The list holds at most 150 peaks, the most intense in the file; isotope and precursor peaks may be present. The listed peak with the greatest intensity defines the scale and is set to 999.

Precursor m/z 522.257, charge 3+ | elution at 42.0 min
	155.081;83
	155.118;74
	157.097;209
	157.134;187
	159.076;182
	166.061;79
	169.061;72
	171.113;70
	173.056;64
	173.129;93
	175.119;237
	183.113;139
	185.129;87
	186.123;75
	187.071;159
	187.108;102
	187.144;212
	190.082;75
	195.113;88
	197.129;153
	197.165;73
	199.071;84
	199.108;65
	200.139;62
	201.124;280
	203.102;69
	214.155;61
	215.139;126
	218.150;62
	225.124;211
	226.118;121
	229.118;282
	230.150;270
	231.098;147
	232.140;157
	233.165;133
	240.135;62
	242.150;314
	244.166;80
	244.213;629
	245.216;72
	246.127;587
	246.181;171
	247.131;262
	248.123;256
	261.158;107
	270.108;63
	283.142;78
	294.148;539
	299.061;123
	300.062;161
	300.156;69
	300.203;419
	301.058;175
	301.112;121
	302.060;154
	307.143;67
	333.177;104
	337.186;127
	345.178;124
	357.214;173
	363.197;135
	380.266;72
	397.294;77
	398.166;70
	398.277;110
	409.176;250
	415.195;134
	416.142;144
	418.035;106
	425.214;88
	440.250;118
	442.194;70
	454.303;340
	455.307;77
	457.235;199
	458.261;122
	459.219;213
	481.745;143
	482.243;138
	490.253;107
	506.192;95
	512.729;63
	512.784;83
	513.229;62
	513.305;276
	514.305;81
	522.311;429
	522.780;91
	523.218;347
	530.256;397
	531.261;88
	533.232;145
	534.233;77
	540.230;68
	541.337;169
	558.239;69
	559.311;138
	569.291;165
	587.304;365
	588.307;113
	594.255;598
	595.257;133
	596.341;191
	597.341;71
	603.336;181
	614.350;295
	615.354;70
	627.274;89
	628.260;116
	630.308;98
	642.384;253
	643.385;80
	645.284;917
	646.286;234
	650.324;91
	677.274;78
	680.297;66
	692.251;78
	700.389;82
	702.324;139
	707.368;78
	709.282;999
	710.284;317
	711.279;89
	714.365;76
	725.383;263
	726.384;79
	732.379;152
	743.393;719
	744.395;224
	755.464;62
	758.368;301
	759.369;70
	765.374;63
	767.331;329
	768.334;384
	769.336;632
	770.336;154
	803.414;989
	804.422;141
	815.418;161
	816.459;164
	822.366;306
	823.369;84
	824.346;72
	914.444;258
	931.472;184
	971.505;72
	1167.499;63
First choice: GVKLDTELDANDM[Oxidation]K
Posterior probability: 99%
Alternatives: -
Mods: oxidation on M13; Formula: C64H109N17O26S; Calculated mass: 1563.7450 Da; Explained intensity: 35%; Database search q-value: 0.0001; Observed mass: 1563.749 Da; Stretches of unproven order: G1-V2, K3-L4, A10-N11, M13-K14
Peak annotations: 709.282: y6, 645.284: y6-CH4SO, 743.393: b7, 594.255: y5, 294.148: y2, 530.256: y5-CH4SO, 710.284: y6 isotope, 822.366: y7, 758.368: y7-CH4SO, 614.350: b6, 513.305: b5, 230.150: y2-CH4SO, 725.383: b7-H2O, 409.176: y3, 646.286: y6-CH4SO isotope, 744.395: b7 isotope, 459.219: y4-CH4SO, 157.097: b2, 596.341: b6-H2O, 357.214: KLD internal, 416.142: DAND internal, 363.197: b7-H2O++, 595.257: y5 isotope, 345.178: y3-CH4SO, 458.261: KLDT internal, 301.112: DAN internal, 398.277: b4, 506.192: y4-NH3, 531.261: y5-CH4SO isotope, 823.369: y7 isotope, 514.305: b5 isotope, 726.384: b7-H2O isotope, 692.251: y6-NH3, 380.266: b4-H2O, 971.505: b9, 597.341: b6-H2O isotope, 759.369: y7-CH4SO isotope, 615.354: b6 isotope, 300.156: LDA internal
Likely also present: IQAELDEVK (2+), giving 242.150: b2, 246.181: y2, 490.253: y4, 603.336: y5, 732.379: y6, 803.414: y7, 931.472: y8

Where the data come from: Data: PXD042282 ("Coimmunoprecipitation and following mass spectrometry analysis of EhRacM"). The material is from Entamoeba histolytica HM-1:IMSS. Sample details: strain: HM-1:IMSS; material: trophozoites; genotype: HA-EhRacM overexpression; treatment: DSP crosslinking; medium: BIS medium; extract: anti-HA co-immunoprecipitation eluate. For digestion, trypsin was used. Instrument | Orbitrap Fusion Lumos.